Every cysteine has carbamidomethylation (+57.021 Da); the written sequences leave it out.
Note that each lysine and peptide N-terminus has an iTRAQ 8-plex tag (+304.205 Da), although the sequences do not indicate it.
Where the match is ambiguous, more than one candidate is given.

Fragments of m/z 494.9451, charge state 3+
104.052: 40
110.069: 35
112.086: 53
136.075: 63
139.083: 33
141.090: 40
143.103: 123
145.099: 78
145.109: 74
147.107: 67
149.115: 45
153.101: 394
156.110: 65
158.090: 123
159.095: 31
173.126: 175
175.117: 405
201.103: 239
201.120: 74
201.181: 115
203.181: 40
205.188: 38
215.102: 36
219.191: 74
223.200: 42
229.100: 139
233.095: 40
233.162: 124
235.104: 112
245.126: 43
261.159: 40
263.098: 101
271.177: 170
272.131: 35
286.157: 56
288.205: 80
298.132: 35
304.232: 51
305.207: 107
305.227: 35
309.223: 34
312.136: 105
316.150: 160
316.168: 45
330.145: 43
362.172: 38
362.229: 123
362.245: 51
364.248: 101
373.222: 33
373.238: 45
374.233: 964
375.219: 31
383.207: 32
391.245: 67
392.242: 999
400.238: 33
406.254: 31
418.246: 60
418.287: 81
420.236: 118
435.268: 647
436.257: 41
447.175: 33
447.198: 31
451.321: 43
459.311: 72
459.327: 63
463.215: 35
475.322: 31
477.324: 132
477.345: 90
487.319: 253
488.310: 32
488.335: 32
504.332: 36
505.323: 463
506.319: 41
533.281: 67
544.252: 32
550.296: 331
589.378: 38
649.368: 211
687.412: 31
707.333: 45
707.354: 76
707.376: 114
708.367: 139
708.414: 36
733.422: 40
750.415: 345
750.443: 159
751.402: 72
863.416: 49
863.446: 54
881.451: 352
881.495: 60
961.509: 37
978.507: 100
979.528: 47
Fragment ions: y1 175.117 | y2 288.205 | y3 435.268 | y4 550.296 | y5 649.368 | y6 750.415 | y7 881.451 | y8 978.507 | b1 392.242 | b2 505.323 | b4 733.422 | y1-NH3 158.090 | y2-NH3 271.177 | y3-NH3 418.246 | y4-NH3 533.281 | y7-H2O 863.446 | b2-H2O 487.319 | a1 364.248 | int(TV-CO) 173.126 | int(PM-CO) 201.103 | int(TV) 201.120 | int(VD) 215.102 | int(PM) 229.100 | int(MT) 233.095 | int(FI-CO) 233.162 | int(FI) 261.159 | int(PMT-H2O) 312.136 | int(TVD) 316.150 | int(PMT) 330.145 | int(VDF) 362.172 | int(TVDF) 463.215 | Imm-M 104.052 | Imm-R-NH3 112.086 | y1-NH3 M+1 159.095
Assignment: SIPMTVDFIR (0.99)
Formula: C60[13C]7H111N16[15N]O18S; Theoretical neutral mass: 1481.8219 Da; Precursor error: -5.7 ppm; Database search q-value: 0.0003

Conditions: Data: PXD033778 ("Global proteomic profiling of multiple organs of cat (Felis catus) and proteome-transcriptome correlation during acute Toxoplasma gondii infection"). Organism: Felis catus. Sample details: time: 7 days post-infection. The peptides result from digestion with trypsin. Instrument = TripleTOF 5600.